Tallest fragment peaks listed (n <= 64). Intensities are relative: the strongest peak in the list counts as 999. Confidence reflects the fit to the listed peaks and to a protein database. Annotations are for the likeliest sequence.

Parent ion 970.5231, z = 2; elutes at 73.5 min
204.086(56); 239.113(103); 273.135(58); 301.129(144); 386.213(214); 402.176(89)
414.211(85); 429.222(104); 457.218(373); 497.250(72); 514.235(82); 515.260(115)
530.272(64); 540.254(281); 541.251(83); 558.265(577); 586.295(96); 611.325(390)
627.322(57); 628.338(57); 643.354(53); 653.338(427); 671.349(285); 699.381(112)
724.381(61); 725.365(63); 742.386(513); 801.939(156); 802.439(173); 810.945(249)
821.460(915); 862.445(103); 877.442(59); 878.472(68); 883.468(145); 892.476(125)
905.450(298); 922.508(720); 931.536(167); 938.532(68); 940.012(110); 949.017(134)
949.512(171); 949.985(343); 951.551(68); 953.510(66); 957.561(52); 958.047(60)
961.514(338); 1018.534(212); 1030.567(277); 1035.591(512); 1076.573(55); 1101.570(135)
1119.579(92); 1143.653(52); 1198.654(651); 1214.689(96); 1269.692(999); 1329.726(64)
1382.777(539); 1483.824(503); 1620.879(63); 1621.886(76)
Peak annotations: {"239.113": "int. HT", "273.135": "int. YH-CO", "301.129": "int. YH", "386.213": "y3", "402.176": "int. YHT", "429.222": "a3", "457.218": "b3", "497.250": "y4-NH3", "515.260": "int. YHTI", "530.272": "a4", "540.254": "b4-H2O", "558.265": "b4", "611.325": "y5", "643.354": "a5", "653.338": "b5-H2O", "671.349": "b5", "724.381": "b6-H2O", "742.386": "b6", "801.939": "y14-H2O^2+", "802.439": "y14-H2O^2+ M+1", "810.945": "y14^2+", "821.460": "y7", "883.468": "b15^2+", "892.476": "y15^2+", "905.450": "b7", "922.508": "y8", "961.514": "p-H2O^2+", "1018.534": "b8", "1035.591": "y9", "1101.570": "b9-H2O", "1119.579": "b9", "1198.654": "y10", "1269.692": "y11", "1329.726": "b11", "1382.777": "y12", "1483.824": "y13", "1620.879": "y14", "1621.886": "y14 M+1"}
Candidate: [+43.0058]-IYHTIAYLTPLPQPNR
Probability: 0.99
Calculated mass: 1939.0316 Da | Error: +0.0 ppm | Share of listed intensity explained: 80% | Cleavages seen: 12 of 15 | Organism: Homo sapiens | Residues whose order the peaks leave open: P10-L11, P12-Q13, P14-N15

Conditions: Biological source: Homo sapiens. Conditions of this sample: strain: BT-474; material: cultured breast cancer cells; extract: full proteome, hydrophilic strong anion exchange fractionation; fraction: 4. Proteins were digested with trypsin. For these spectra the fragmentation method was HCD.